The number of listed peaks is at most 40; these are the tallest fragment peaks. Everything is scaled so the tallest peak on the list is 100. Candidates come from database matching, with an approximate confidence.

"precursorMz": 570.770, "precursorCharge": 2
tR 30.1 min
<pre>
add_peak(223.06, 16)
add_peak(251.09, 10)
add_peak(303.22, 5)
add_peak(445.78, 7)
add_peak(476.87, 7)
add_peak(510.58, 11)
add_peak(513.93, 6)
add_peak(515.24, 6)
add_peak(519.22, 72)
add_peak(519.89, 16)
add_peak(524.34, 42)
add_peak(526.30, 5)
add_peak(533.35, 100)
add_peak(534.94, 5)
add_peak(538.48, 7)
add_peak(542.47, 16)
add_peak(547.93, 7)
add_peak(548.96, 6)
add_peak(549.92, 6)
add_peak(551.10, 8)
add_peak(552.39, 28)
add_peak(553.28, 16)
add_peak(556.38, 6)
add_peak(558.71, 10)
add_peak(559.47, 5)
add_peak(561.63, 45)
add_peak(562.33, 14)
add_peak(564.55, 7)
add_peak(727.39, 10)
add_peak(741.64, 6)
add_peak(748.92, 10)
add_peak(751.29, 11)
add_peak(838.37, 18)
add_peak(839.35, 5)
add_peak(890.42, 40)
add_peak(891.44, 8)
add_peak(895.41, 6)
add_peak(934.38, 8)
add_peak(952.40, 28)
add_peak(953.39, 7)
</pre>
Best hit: SYYSHLSGGLG (confidence 0.99)
Modified residues: none; Cleavage: one end was not made by the enzyme; Residues whose order the peaks leave open: S1-Y2, S4-L6
Annotated peaks:
223.06 → a2+
251.09 → b2+
303.22 → y4+
445.78 → y9++
524.34 → b10-H2O++
533.35 → b10++
561.63 → precursor-H2O++
727.39 → y8+
751.29 → b6+
838.37 → b7+
839.35 → b7+ isotope
890.42 → y9+
891.44 → y9+ isotope
895.41 → b8+
934.38 → b9-H2O+
952.40 → b9+
953.39 → b9+ isotope

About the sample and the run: Note that the data were acquired on Orbitrap Fusion ETD with CID fragmentation. Low-resolution MS/MS; allow 0.5 m/z on fragment masses. Origin: chemical peptide synthesis.